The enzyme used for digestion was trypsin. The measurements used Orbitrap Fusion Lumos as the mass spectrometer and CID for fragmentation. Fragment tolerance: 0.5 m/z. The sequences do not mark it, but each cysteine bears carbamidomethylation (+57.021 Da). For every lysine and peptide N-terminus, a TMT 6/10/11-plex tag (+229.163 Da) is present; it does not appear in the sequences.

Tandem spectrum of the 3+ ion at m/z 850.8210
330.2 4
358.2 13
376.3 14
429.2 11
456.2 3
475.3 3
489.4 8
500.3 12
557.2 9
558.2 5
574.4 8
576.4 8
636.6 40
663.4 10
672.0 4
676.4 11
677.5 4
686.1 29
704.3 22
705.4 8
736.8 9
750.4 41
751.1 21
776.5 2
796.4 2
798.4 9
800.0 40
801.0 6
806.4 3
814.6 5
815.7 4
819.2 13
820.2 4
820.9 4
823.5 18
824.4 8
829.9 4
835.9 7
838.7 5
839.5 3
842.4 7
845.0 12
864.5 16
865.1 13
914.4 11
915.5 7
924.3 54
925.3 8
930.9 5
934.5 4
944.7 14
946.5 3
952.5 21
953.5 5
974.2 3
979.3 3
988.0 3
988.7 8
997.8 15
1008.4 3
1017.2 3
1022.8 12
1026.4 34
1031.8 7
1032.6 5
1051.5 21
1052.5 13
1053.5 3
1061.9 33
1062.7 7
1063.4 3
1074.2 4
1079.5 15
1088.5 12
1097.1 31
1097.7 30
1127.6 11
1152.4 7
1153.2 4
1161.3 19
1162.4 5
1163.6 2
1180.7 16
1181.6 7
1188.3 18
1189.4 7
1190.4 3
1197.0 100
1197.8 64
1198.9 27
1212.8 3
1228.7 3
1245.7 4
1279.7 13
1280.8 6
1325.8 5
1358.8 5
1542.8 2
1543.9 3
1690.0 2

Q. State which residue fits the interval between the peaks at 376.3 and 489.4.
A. Difference 113.1, in line with leucine or isoleucine (L/I) (residue mass 113.1).

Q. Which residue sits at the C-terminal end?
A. The residue is lysine (K).

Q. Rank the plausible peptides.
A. QAAGFPLKVEVECSSLK 0.99

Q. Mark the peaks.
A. a1 = 330.2; b1 = 358.2; y1 = 376.3; b2 = 429.2; y2 = 489.4; b3 = 500.3; b4 = 557.2; y3 = 576.4; b8^2 = 636.6; y4 = 663.4; a5 = 676.4; b9^2 = 686.1; b5 = 704.3; b5 iso1 = 705.4; b10^2 = 750.4; b11^2 = 800.0; y5-NH3 = 806.4; y10^2 = 819.2; y5 = 823.5; y5 iso1 = 824.4; prec-H2O^3 = 845.0; b12^2 = 864.5; b7 = 914.4; b7 iso1 = 915.5; y12^2 = 924.3; y6-H2O = 934.5; b13^2 = 944.7; y6 = 952.5; y6 iso1 = 953.5; b14^2 = 988.0; y13^2 = 997.8; y14^2 = 1026.4; b15^2 = 1031.8; y7 = 1051.5; y7 iso1 = 1052.5; y15^2 = 1061.9; y16^2 = 1097.1; y8 = 1180.7; y8 iso1 = 1181.6; y9 = 1279.7; y9 iso1 = 1280.8

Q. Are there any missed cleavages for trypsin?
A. Cleavage was missed after K8, for a total of 1.

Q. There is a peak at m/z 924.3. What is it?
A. The signal at m/z 924.3 corresponds to y12^2, namely the last 12 residues (PLKVEVECSSLK), charge 2+.

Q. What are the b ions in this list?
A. b1, b2, b3, b4, b5, b7, b8, b9, b10, b11, b12, b13, b14 and b15.

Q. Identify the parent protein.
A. Nicotinate-nucleotide pyrophosphorylase [carboxylating] (Qprt, Q5I0M2), residues 190 to 206.